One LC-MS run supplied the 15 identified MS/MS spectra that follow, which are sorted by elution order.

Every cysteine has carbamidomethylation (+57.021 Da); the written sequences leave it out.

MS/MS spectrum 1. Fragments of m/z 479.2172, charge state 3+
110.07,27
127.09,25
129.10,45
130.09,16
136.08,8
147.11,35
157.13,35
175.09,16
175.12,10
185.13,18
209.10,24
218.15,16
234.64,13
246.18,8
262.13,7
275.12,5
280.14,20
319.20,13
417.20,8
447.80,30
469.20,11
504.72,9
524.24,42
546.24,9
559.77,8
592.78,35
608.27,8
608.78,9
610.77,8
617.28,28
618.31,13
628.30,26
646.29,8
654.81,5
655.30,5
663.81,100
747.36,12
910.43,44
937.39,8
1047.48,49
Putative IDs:
1) AMDEYKDDHRR (strong)
Modifications: none
What each peak is:
ion	m/z
y1	175.12
y3++	234.64
y8++	559.77
y9++	617.28
y9-H2O++	608.27
y9-NH3++	608.78
a2	175.09
imm. H	110.07
imm. Y	136.08

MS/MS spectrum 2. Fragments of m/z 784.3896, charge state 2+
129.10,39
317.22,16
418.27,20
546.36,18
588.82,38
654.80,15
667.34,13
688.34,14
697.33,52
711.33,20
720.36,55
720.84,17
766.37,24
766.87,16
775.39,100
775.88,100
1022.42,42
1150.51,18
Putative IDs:
1) EFDRQSGSDKTGIK (strong)
Modifications: none
What each peak is:
ion	m/z
y3	317.22
y4	418.27
y5	546.36
y11++	588.82
b9	1022.42
b10	1150.51
b12++	654.80
b13++	711.33
y1-H2O	129.10
prec-H2O++	775.39
prec-NH3++	775.88

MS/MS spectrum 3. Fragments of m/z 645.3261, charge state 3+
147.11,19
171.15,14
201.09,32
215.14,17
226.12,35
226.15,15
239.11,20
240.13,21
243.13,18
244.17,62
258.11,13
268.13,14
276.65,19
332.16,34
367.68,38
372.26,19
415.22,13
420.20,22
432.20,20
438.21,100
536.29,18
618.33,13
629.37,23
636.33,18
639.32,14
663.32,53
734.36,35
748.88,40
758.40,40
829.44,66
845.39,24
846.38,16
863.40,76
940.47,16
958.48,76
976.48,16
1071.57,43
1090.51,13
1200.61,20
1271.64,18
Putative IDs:
1) HTGAAPQAELEAEEQKPK (very strong)
Modifications: none
What each peak is:
ion	m/z
y1	147.11
y2	244.17
y3	372.26
y6	758.40
y7	829.44
y7++	415.22
y8	958.48
y9	1071.57
y9++	536.29
y10	1200.61
y11	1271.64
y11++	636.33
y13++	748.88
b2	239.11
b5	438.21
b6++	268.13
b7	663.32
b7++	332.16
b8	734.36
b8++	367.68
b9	863.40
b9++	432.20
b10	976.48
y2-H2O	226.15
y8-H2O	940.47
b5-H2O	420.20
b9-H2O	845.39
b9-NH3	846.38
prec-H2O+++	639.32
AE internal	201.09
EL-CO internal	215.14
PQ internal	226.12
AAP internal	240.13
EL internal	243.13
EQ internal	258.11

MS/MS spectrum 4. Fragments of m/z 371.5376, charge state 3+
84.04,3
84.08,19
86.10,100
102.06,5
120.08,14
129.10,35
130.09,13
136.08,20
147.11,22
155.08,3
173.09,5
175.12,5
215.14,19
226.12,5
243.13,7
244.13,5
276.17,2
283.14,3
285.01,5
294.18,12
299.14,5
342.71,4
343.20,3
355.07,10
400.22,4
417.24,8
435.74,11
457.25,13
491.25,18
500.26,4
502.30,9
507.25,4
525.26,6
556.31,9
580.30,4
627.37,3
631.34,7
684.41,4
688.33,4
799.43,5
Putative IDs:
1) IEADKVYFK (very strong)
Modifications: none
What each peak is:
ion	m/z
y1	147.11
y2	294.18
y3	457.25
y4	556.31
y5	684.41
y5++	342.71
y6	799.43
y6++	400.22
y7++	435.74
y8++	500.26
b2	243.13
y1-H2O	129.10
y1-NH3	130.09
y2-H2O	276.17
y8-H2O++	491.25
a2	215.14
DK internal	244.13
imm. E-H2O	84.04
imm. K-NH3	84.08
imm. L/I	86.10
imm. E	102.06
imm. F	120.08
imm. Y	136.08

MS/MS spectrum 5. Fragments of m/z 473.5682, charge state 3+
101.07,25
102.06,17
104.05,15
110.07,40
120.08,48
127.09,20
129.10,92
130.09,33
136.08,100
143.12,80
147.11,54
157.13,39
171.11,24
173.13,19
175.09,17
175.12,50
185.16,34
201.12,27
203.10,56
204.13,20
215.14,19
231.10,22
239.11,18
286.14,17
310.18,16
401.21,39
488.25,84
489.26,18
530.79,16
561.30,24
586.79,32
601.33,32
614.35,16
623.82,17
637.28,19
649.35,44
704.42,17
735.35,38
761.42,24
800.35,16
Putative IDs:
1) THDTISYISPER (strong)
Modifications: none
What each peak is:
ion	m/z
y1	175.12
y3	401.21
y4	488.25
y5	601.33
b2	239.11
b7-H2O	800.35
imm. E	102.06
imm. H	110.07
imm. Y	136.08

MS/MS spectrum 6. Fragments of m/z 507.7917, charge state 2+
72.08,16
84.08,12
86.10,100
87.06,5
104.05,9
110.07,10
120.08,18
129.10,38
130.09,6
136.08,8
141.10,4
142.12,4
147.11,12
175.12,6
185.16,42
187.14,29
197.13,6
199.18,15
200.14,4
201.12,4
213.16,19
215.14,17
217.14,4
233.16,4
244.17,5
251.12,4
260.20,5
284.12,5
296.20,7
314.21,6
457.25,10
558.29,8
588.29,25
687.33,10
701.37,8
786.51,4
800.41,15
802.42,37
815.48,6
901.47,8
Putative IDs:
1) IVTIMANPR (very strong)
Modifications: none
What each peak is:
ion	m/z
y1	175.12
y4	457.25
y5	588.29
y6	701.37
y7	802.42
b2	213.16
b3	314.21
b3-H2O	296.20
a2	185.16
TI-CO internal	187.14
TI-H2O internal	197.13
VT internal	201.12
TI internal	215.14
imm. V	72.08
imm. L/I	86.10
imm. N	87.06
imm. M	104.05

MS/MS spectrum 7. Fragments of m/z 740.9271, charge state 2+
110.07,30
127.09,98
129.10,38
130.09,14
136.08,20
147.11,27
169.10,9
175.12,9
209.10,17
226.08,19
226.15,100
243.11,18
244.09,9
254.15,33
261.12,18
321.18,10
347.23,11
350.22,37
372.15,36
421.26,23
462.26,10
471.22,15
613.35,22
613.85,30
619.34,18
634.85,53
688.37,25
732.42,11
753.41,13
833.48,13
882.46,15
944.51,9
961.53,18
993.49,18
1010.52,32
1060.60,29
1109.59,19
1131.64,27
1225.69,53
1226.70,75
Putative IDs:
1) VLHAVQTIGQLSSK (very strong)
Modifications: none
What each peak is:
ion	m/z
y1	147.11
y3	321.18
y6	619.34
y7	732.42
y8	833.48
y9	961.53
y10	1060.60
y11	1131.64
y12++	634.85
b3	350.22
b4	421.26
y1-H2O	129.10
y1-NH3	130.09
y9-NH3	944.51
imm. H	110.07

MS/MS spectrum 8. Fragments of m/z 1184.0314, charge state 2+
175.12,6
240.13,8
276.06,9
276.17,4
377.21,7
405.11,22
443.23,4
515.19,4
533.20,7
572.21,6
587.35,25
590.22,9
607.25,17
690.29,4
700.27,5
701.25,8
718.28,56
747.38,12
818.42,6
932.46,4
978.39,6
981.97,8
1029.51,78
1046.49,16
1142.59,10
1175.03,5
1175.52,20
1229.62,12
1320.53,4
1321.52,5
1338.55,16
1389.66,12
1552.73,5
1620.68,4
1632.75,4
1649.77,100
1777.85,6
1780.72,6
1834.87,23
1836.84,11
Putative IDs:
1) CDEKGQPYCSLPNACPLTTR (very strong)
Modifications: only the fixed ones
What each peak is:
ion	m/z
y1	175.12
y2	276.17
y3	377.21
y5	587.35
y6	747.38
y7	818.42
y8	932.46
y9	1029.51
y10	1142.59
y11	1229.62
y12	1389.66
y13	1552.73
y14	1649.77
y15	1777.85
y16	1834.87
y17++	981.97
y18++	1046.49
b2	276.06
b3	405.11
b4	533.20
b5	590.22
b6	718.28
b8	978.39
b11	1338.55
b14	1620.68
b15	1780.72
y14-NH3	1632.75
b4-H2O	515.19
b5-H2O	572.21
b6-H2O	700.27
b6-NH3	701.25
b11-H2O	1320.53
b11-NH3	1321.52
a6	690.29
prec-H2O++	1175.03
prec-NH3++	1175.52
EKGQ internal	443.23

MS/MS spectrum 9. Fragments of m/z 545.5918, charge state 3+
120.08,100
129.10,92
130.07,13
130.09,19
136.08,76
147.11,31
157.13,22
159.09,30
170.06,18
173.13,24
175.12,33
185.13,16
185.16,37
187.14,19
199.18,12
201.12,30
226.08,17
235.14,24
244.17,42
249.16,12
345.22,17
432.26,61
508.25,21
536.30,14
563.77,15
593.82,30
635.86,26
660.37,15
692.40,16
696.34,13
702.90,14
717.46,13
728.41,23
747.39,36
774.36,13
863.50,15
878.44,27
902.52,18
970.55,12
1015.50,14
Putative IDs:
1) ENFTQHMSDISGIR (very strong)
Modifications: none
What each peak is:
ion	m/z
y1	175.12
y3	345.22
y4	432.26
y6	660.37
y7	747.39
y8	878.44
y9	1015.50
y9++	508.25
y12++	696.34
y10-NH3++	563.77
b2-H2O	226.08
imm. F	120.08

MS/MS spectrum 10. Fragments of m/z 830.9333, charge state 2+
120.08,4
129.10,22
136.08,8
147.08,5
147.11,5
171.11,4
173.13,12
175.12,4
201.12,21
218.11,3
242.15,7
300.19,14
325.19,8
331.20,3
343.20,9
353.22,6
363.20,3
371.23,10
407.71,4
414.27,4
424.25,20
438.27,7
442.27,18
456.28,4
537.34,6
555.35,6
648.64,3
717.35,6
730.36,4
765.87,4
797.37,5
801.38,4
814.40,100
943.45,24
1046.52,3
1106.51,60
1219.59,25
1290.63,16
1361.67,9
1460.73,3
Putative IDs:
1) TVVAAIYEPPQESTR (very strong)
Modifications: none
What each peak is:
ion	m/z
y1	175.12
y3	363.20
y6	717.35
y7	814.40
y7++	407.71
y8	943.45
y9	1106.51
y10	1219.59
y11	1290.63
y12	1361.67
y13	1460.73
b2	201.12
b3	300.19
b4	371.23
b5	442.27
b6	555.35
y7-NH3	797.37
b4-H2O	353.22
b5-H2O	424.25
b6-H2O	537.34
a2	173.13
a5	414.27
VA internal	171.11
VAA internal	242.15
imm. Y	136.08

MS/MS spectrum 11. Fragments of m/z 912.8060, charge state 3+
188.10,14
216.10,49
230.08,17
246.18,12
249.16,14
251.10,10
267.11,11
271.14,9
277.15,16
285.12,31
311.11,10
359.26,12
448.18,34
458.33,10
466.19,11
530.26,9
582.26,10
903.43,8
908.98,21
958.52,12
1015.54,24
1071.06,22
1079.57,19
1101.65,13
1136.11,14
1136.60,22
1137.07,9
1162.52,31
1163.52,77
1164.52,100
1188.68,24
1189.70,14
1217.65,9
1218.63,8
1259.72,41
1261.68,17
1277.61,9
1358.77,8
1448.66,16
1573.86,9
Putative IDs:
1) NTSYIQNVNETNVASGDTEKIVIVK (very strong)
Modifications: none
What each peak is:
ion	m/z
y2	246.18
y3	359.26
y4	458.33
y10	1101.65
y11	1188.68
y12	1259.72
y13	1358.77
y15	1573.86
y17++	908.98
y18++	958.52
y19++	1015.54
y20++	1079.57
y21++	1136.11
y22++	1217.65
b2	216.10
b4	466.19
y20-NH3++	1071.06
b3-H2O	285.12
b4-H2O	448.18
a2	188.10
YI-CO internal	249.16
SY internal	251.10
YI internal	277.15
y21++ iso1	1136.60

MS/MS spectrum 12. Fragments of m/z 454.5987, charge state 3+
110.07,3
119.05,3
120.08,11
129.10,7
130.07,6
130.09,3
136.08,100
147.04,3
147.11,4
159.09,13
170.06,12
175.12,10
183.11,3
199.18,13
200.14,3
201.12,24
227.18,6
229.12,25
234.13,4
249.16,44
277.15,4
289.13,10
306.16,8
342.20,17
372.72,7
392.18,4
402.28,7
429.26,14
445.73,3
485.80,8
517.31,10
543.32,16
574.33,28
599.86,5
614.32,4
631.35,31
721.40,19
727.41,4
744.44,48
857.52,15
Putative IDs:
1) YLDLIINDKVR (very strong)
Modifications: none
What each peak is:
ion	m/z
y1	175.12
y3	402.28
y4	517.31
y5	631.35
y6	744.44
y6++	372.72
y7	857.52
y7++	429.26
y8++	485.80
y9++	543.32
y10++	599.86
b2	277.15
b3	392.18
y5-NH3	614.32
y6-NH3	727.41
a2	249.16
LI-CO internal	199.18
LD-CO internal	201.12
LI internal	227.18
LD internal	229.12
LDL internal	342.20
imm. Y	136.08

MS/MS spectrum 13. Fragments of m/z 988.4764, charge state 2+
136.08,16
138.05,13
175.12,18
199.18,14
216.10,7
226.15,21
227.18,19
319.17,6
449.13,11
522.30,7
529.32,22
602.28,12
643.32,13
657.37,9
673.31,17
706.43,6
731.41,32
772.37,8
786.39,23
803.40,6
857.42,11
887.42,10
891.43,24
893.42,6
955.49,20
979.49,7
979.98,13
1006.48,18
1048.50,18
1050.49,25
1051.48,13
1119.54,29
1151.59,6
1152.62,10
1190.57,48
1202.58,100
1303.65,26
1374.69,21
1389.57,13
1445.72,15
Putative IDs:
1) LLMSDDVPVDCPPQVYK (strong)
Modifications: only the fixed ones
What each peak is:
ion	m/z
y6	731.41
y7	891.43
y8	1006.48
y10	1202.58
b2	227.18
a2	199.18
prec-H2O++	979.49
prec-NH3++	979.98
MSDD internal	449.13
imm. Y	136.08

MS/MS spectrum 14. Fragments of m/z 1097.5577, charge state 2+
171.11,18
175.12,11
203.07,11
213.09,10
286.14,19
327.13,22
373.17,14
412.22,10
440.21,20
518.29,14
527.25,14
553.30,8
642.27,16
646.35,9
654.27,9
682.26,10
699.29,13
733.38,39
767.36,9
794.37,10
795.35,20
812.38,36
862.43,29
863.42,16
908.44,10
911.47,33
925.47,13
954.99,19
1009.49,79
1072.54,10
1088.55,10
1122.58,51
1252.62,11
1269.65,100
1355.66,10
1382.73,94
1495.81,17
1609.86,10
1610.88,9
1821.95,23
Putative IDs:
1) AVDSPDNIIFIFESQNKEK (very strong)
Modifications: none
What each peak is:
ion	m/z
y4	518.29
y5	646.35
y6	733.38
y7	862.43
y8	1009.49
y9	1122.58
y10	1269.65
y11	1382.73
y12	1495.81
y13	1609.86
y15	1821.95
y15++	911.47
y16++	954.99
b2	171.11
b3	286.14
b4	373.17
b7	699.29
b8	812.38
b9	925.47
y10-NH3	1252.62
b7-NH3	682.26
b8-H2O	794.37
b8-NH3	795.35
b9-NH3	908.44
prec-H2O++	1088.55
DS internal	203.07
PD internal	213.09
PDN internal	327.13
PDNI internal	440.21
PDNII internal	553.30

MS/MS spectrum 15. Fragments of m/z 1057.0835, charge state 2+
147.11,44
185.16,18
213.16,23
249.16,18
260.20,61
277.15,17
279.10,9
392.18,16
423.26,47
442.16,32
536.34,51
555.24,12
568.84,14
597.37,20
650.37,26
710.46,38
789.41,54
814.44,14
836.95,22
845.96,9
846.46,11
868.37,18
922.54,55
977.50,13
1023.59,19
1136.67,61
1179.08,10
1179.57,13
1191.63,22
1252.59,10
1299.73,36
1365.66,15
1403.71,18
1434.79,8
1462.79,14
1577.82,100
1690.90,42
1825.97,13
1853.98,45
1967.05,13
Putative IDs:
1) VLIDRLPDTLYYDLYIK (very strong)
Modifications: none
What each peak is:
ion	m/z
y1	147.11
y2	260.20
y3	423.26
y4	536.34
y6	814.44
y7	977.50
y9	1191.63
y11	1403.71
y13++	836.95
b2	213.16
b5	597.37
b6	710.46
b8	922.54
b9	1023.59
b10	1136.67
b10++	568.84
b11	1299.73
b11++	650.37
b12	1462.79
b13	1577.82
b13++	789.41
b14	1690.90
b14++	845.96
b15	1853.98
b16	1967.05
a2	185.16
a12	1434.79
a15	1825.97
LY-CO internal	249.16
LY internal	277.15
YD internal	279.10
YDL internal	392.18
YYD internal	442.16
LYYD internal	555.24
b14++ iso1	846.46

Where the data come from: The biological source of the sample is Nasonia vitripennis. Digestion: trypsin. Acquisition was done on Q Exactive HF.